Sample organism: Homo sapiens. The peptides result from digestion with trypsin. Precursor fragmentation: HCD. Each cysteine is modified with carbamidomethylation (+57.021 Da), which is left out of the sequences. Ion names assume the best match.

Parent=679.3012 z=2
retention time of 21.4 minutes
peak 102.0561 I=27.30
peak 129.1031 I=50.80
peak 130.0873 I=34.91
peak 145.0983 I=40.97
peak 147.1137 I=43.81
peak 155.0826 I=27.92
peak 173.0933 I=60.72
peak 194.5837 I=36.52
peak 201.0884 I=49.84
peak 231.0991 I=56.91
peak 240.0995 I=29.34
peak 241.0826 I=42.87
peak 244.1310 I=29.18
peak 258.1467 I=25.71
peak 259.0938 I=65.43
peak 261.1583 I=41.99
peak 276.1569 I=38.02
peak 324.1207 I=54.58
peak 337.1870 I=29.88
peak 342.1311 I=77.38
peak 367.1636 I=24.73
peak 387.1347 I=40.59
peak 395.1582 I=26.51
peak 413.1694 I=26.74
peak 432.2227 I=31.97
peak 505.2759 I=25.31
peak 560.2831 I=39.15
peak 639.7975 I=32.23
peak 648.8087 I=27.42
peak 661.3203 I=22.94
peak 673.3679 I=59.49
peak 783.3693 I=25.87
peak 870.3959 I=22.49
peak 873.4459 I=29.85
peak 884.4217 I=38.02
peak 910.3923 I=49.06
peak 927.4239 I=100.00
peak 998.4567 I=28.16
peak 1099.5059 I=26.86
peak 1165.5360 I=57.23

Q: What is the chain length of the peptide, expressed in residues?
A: 12 residues in total.

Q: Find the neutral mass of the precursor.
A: Taking the proton mass 1.00728 off the m/z and then multiplying by 2 gives 1356.588 Da.

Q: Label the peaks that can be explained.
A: 147.1137 is y1, 505.2759 is y4, 783.3693 is y6, 870.3959 is y7, 927.4239 is y8, 998.4567 is y9, 1099.5059 is y10, 259.0938 is b2, 129.1031 is y1-H2O, 130.0873 is y1-NH3, 244.1310 is y2-H2O, 910.3923 is y8-NH3, 241.0826 is b2-H2O, 342.1311 is b3-H2O, 413.1694 is b4-H2O, 102.0561 is a1, 231.0991 is a2, 145.0983 is int TA-CO, 155.0826 is int TA-H2O, 173.0933 is int TA

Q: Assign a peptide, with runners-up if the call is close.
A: EETAGSYDSRN(deam)K, 95%

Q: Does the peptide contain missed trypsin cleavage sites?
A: Missed cleavage count: 1; located after R10.

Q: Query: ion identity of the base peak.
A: m/z 927.4239 corresponds to y8, i.e. the last 8 residues (GSYDSRNK), charge 1+.

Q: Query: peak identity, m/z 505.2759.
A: m/z 505.2759 represents y4, namely the last 4 residues (SRNK), charge 1+.